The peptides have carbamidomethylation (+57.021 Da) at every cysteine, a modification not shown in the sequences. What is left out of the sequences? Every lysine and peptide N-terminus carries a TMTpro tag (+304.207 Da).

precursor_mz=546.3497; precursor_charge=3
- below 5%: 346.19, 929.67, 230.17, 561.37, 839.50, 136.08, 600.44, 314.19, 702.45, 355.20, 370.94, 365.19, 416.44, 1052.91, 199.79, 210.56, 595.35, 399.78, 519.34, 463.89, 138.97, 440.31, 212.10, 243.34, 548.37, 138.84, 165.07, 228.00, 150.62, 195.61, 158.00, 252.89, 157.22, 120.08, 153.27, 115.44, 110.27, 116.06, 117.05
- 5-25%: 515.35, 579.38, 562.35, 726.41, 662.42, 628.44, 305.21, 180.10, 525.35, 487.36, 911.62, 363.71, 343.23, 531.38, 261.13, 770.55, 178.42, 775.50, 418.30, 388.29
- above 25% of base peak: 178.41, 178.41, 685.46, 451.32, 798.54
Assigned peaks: 451.32 [y1+]; 579.38 [y2+]; 726.41 [y3+]; 363.71 [y3++]; 839.50 [y4+]; 515.35 [b2+]; 628.44 [b3+]; 685.46 [b4+]; 798.54 [b5+]; 911.62 [b6+]; 561.37 [y2-H2O+]; 562.35 [y2-NH3+]; 662.42 [y3-CH4SO+]; 355.20 [y3-NH3++]; 775.50 [y4-CH4SO+]; 487.36 [a2+]; 600.44 [a3+]; 770.55 [a5+]; 261.13 [LM(ox) internal]; 305.21 [tag ion]
Peptide: PIIGILM(ox)QK (confidence 99%)
Molecular formula: C63[13C]14H135N13[15N]4O18S; Theoretical neutral mass: 1636.0243 Da; Intensity explained: 49%; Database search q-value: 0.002; Species: Homo sapiens; Measured neutral mass: 1636.027 Da; Order not shown by the fragments: P1-I2

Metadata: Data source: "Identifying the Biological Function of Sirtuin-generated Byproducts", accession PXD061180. Organism(s): Homo sapiens. Recorded for this sample: strain: HCT116; material: cell lysate; extract: soluble fraction after 48-58 °C heat gradient; multiplexed treatments: water control, O-acetyl-ADP-ribose, ADP-ribose, nicotinamide, NAD, AMP (1 mM each). Proteins were digested with trypsin. Spectra from Orbitrap Fusion Lumos, fragmentation method HCD.